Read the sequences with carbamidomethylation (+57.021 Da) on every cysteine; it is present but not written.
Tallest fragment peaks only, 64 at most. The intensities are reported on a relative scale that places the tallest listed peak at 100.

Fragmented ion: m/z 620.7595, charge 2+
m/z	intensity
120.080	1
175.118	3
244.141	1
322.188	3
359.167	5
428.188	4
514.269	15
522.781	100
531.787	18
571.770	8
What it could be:
#1 RSDS(ph)LLS(ph)FR (99%)
Calculated mass: 1239.5050 Da
Mass error: -0.5 ppm
Intensity explained: 15%
Protein match: Cdc42 effector protein 1 (CDC42EP1, Q00587)
Taxon: Homo sapiens
Identified fragments: 120.080 immonium F | 175.118 y1+ | 244.141 b2+ | 322.188 y2+ | 359.167 b3+ | 428.188 b4-H3PO4+ | 571.770 precursor-H3PO4++

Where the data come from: Origin (species): Homo sapiens. Conditions of this sample: material: cancer cell line. The proteins had been digested by trypsin. These spectra were measured on Q Exactive Plus.